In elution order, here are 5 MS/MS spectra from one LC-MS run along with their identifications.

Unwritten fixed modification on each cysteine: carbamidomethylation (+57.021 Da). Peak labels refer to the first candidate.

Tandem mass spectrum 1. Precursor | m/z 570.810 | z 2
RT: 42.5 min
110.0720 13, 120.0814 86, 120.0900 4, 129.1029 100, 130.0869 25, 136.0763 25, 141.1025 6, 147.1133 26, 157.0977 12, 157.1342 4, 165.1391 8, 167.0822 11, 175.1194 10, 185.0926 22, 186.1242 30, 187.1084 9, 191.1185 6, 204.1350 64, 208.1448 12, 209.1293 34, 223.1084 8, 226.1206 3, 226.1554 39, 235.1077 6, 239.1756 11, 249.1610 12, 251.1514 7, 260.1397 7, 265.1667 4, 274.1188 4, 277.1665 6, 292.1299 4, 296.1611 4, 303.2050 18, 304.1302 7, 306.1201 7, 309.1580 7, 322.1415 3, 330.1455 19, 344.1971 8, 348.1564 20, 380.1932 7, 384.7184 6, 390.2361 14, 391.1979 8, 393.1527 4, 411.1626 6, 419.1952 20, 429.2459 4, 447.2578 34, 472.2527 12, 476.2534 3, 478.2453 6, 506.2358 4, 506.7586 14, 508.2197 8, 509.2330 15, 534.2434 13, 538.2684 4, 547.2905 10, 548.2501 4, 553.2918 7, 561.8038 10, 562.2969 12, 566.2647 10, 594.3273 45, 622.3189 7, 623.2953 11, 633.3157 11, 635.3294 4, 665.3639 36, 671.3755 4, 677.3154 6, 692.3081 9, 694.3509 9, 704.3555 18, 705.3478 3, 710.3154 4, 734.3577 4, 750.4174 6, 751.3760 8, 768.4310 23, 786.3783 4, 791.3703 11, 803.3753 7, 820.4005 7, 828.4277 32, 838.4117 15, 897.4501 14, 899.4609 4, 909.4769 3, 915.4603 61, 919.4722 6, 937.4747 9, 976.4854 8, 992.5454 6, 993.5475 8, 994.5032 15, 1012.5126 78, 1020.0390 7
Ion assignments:
| m/z | ion |
|---|---|
| 147.11 | y(1) +K |
| 204.14 | y(2) +G |
| 303.21 | y(3) +V |
| 390.24 | y(4) +S |
| 447.26 | y(5) +G |
| 594.33 | y(6) +F |
| 665.36 | y(7) +A |
| 828.43 | y(8) +Y |
| 915.46 | y(9) +S |
| 1012.51 | y(10) +P |
| 506.76 | y(10) 2+ |
| 226.16 | b(2) +KP |
| 476.25 | b(4) +SY |
| 547.29 | b(5) +A |
| 751.38 | b(7) +FG |
| 838.41 | b(8) +S |
| 937.47 | b(9) +V |
| 994.50 | b(10) +G |
| 129.10 | y(1)-H2O |
| 130.09 | y(1)-NH3 |
| 186.12 | y(2)-H2O |
| 187.11 | y(2)-NH3 |
| 429.25 | y(5)-H2O |
| 897.45 | y(9)-H2O |
| 208.14 | b(2)-H2O |
| 209.13 | b(2)-NH3 |
| 296.16 | b(3)-NH3 |
| 734.36 | b(7)-NH3 |
| 820.40 | b(8)-H2O |
| 919.47 | b(9)-H2O |
| 976.49 | b(10)-H2O |
| 561.80 | parent-H2O 2+ |
| 562.30 | parent-NH3 2+ |
| 157.10 | int. VG |
| 167.08 | int. PS-H2O |
| 185.09 | int. PS |
| 235.11 | int. YA |
| 274.12 | int. FGS-H2O |
| 292.13 | int. FGS |
| 304.13 | int. SYA-H2O |
| 322.14 | int. SYA |
| 330.15 | int. PSY-H2O |
| 348.16 | int. PSY |
| 391.20 | int. FGSV |
| 419.20 | int. PSYA |
| 566.26 | int. PSYAF |
| 120.08 | Imm-F |
| 136.08 | Imm-Y |
Possible sequences:
#1 KPSYAFGSVGK (very strong)
Molecular formula: C53H81N13O15
Monoisotopic mass: 1139.5975 Da
Share of listed intensity explained: 73%
Bond coverage: 10 of 10
Protein's organism: Homo sapiens
Measured neutral mass: 1139.605 Da
Order not shown by the fragments: none

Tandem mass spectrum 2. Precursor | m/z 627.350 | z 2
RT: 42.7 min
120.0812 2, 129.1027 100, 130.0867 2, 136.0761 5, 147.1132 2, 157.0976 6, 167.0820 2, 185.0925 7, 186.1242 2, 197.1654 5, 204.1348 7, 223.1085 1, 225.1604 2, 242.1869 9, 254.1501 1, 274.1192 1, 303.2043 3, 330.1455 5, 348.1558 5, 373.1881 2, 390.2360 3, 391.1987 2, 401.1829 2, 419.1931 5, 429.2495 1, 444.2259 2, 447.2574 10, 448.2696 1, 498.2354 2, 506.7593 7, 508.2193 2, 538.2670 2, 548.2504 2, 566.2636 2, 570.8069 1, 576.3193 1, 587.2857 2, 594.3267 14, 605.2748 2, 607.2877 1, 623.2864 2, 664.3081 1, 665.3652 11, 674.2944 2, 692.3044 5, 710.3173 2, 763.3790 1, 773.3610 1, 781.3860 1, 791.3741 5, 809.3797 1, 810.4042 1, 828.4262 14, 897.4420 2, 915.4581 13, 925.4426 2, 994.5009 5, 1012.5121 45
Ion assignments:
| m/z | ion |
|---|---|
| 147.11 | y(1) +K |
| 204.13 | y(2) +G |
| 303.20 | y(3) +V |
| 390.24 | y(4) +S |
| 447.26 | y(5) +G |
| 594.33 | y(6) +F |
| 665.37 | y(7) +A |
| 828.43 | y(8) +Y |
| 915.46 | y(9) +S |
| 1012.51 | y(10) +P |
| 506.76 | y(10) 2+ |
| 570.81 | y(11) 2+ +K |
| 242.19 | b(2) +LK |
| 129.10 | y(1)-H2O |
| 130.09 | y(1)-NH3 |
| 186.12 | y(2)-H2O |
| 429.25 | y(5)-H2O |
| 576.32 | y(6)-H2O |
| 897.44 | y(9)-H2O |
| 994.50 | y(10)-H2O |
| 225.16 | b(2)-NH3 |
| 157.10 | int. VG |
| 167.08 | int. PS-H2O |
| 185.09 | int. PS |
| 330.15 | int. PSY-H2O |
| 348.16 | int. PSY |
| 391.20 | int. FGSV |
| 419.19 | int. PSYA |
| 566.26 | int. PSYAF |
| 623.29 | int. PSYAFG |
| 120.08 | Imm-F |
| 136.08 | Imm-Y |
Possible sequences:
#1 LKPSYAFGSVGK (very strong)
Molecular formula: C59H92N14O16
Monoisotopic mass: 1252.6816 Da
Share of listed intensity explained: 86%
Bond coverage: 11 of 11
Protein's organism: Homo sapiens
Measured neutral mass: 1252.685 Da
Order not shown by the fragments: none

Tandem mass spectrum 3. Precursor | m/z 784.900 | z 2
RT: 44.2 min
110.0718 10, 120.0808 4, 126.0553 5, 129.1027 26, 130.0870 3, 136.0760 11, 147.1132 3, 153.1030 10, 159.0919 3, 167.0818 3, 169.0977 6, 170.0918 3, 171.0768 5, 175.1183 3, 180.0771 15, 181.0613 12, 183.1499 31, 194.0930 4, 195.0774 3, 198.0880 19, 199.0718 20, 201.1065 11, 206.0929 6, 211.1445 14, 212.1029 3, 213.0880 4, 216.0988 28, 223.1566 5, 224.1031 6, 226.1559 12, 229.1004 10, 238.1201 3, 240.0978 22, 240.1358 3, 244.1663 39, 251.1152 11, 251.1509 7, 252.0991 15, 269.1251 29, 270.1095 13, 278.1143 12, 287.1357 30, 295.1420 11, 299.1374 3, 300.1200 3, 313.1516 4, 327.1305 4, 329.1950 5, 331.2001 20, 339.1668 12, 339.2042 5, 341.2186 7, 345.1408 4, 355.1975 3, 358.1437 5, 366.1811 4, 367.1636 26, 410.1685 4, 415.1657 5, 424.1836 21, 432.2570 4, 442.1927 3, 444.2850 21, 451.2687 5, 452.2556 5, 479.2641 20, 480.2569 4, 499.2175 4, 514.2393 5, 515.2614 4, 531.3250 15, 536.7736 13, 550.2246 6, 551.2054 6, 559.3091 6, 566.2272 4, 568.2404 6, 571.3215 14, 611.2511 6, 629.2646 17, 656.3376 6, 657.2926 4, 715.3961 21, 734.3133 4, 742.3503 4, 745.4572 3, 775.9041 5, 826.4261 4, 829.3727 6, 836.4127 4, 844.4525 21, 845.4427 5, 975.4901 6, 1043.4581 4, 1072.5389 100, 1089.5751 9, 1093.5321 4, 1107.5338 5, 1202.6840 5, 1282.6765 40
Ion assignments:
| m/z | ion |
|---|---|
| 147.11 | y(1) +K |
| 244.17 | y(2) +P |
| 331.20 | y(3) +S |
| 444.29 | y(4) +I |
| 559.31 | y(5) +D |
| 715.40 | y(7) +GV |
| 844.45 | y(8) +E |
| 975.49 | y(9) +M |
| 1072.54 | y(10) +P |
| 536.77 | y(10) 2+ |
| 1282.68 | y(12) +PL |
| 216.10 | b(2) +QS |
| 287.14 | b(3) +A |
| 129.10 | y(1)-H2O |
| 130.09 | y(1)-NH3 |
| 226.16 | y(2)-H2O |
| 826.43 | y(8)-H2O |
| 198.09 | b(2)-H2O |
| 199.07 | b(2)-NH3 |
| 269.13 | b(3)-H2O |
| 270.11 | b(3)-NH3 |
| 366.18 | b(4)-H2O |
| 367.16 | b(4)-NH3 |
| 479.26 | b(5)-H2O |
| 775.90 | parent-H2O 2+ |
| 169.10 | int. AP |
| 183.15 | int. PL-CO |
| 201.11 | int. PM-CO |
| 211.14 | int. PL |
| 229.10 | int. PM |
| 358.14 | int. PME |
| 415.17 | int. PMEG |
| 629.26 | int. PMEGVD |
Possible sequences:
#1 QSAPLPMEGVDISPK (strong)
Molecular formula: C68H113N17O23S
Monoisotopic mass: 1567.7916 Da
Share of listed intensity explained: 59%
Bond coverage: 11 of 14
Protein's organism: Homo sapiens
Measured neutral mass: 1567.785 Da
Order not shown by the fragments: Q1-S2, P4-L5, G9-V10

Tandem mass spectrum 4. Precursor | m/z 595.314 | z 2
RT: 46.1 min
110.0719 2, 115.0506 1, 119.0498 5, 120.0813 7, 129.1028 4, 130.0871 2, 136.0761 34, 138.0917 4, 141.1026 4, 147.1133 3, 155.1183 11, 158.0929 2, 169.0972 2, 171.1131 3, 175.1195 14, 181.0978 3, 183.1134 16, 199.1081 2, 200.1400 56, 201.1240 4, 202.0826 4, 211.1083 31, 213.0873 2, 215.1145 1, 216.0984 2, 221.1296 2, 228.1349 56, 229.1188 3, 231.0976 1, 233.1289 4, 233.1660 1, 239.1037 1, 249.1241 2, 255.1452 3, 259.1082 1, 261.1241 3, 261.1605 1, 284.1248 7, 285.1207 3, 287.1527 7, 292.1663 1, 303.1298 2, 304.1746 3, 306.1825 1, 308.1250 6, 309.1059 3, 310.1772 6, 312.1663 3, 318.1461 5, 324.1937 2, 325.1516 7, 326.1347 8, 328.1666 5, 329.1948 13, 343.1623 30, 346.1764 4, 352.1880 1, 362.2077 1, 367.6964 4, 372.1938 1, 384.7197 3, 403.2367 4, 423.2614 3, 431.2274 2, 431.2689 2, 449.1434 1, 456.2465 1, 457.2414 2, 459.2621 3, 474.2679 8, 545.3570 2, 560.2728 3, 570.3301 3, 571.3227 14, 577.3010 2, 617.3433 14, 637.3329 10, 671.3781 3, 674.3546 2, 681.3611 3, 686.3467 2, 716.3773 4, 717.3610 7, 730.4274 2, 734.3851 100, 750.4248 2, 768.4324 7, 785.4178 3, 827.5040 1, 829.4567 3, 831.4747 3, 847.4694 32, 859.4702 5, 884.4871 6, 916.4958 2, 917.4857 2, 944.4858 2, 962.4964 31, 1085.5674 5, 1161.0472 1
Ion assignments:
| m/z | ion |
|---|---|
| 175.12 | y(1) +R |
| 474.27 | y(4) +GLE |
| 637.33 | y(5) +Y |
| 734.39 | y(6) +P |
| 367.70 | y(6) 2+ |
| 847.47 | y(7) +L |
| 962.50 | y(8) +D |
| 228.13 | b(2) +NL |
| 343.16 | b(3) +D |
| 456.25 | b(4) +L |
| 158.09 | y(1)-NH3 |
| 457.24 | y(4)-NH3 |
| 716.38 | y(6)-H2O |
| 717.36 | y(6)-NH3 |
| 829.46 | y(7)-H2O |
| 944.49 | y(8)-H2O |
| 211.11 | b(2)-NH3 |
| 325.15 | b(3)-H2O |
| 326.13 | b(3)-NH3 |
| 200.14 | a(2) |
| 171.11 | int. GL |
| 201.12 | int. LD-CO |
| 229.12 | int. LD |
| 233.13 | int. PY-CO |
| 261.12 | int. PY |
| 318.15 | int. PYG |
| 431.23 | int. LPYG |
| 560.27 | int. PYGLE |
| 136.08 | Imm-Y |
Possible sequences:
#1 NLDLPYGLER (very strong)
Molecular formula: C53H84N14O17
Monoisotopic mass: 1188.6139 Da
Share of listed intensity explained: 65%
Bond coverage: 6 of 9
Protein's organism: Homo sapiens
Measured neutral mass: 1188.613 Da
Order not shown by the fragments: N1-L2, G7-E9

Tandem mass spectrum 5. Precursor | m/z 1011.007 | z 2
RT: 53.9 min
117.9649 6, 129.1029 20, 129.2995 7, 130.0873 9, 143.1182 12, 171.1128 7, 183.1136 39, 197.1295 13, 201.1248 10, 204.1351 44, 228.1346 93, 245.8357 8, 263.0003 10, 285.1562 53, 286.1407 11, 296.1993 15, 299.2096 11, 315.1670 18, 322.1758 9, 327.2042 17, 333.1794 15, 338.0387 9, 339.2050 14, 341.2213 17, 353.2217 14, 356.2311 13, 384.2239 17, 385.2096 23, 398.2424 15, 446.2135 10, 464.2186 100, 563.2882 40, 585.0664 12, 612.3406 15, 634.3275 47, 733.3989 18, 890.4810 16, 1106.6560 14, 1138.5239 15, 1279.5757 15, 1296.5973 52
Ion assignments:
| m/z | ion |
|---|---|
| 204.14 | y(2) +GK |
| 333.18 | y(3) +E |
| 464.22 | y(4) +M |
| 563.29 | y(5) +V |
| 634.33 | y(6) +A |
| 733.40 | y(7) +V |
| 1296.60 | y(12) |
| 171.11 | b(2) +AV |
| 327.20 | b(4) +VG |
| 129.10 | y(1)-H2O |
| 130.09 | y(1)-NH3 |
| 315.17 | y(3)-H2O |
| 446.21 | y(4)-H2O |
| 1279.58 | y(12)-NH3 |
| 143.12 | a(2) |
| 299.21 | a(4) |
| 286.14 | int. GID |
| 385.21 | int. VGID |
Possible sequences:
#1 AVVGIDLGTTNSCVAVMEGK (strong)
Molecular formula: C84H145N23O30S2
Monoisotopic mass: 2019.9969 Da
Share of listed intensity explained: 52%
Bond coverage: 9 of 19
Protein's organism: Homo sapiens
Measured neutral mass: 2019.999 Da
Order not shown by the fragments: A1-V2, V3-G4, I5-G8, T9-C13, G19-K20

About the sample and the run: Taxon: Homo sapiens. Ion dissociation was performed by HCD.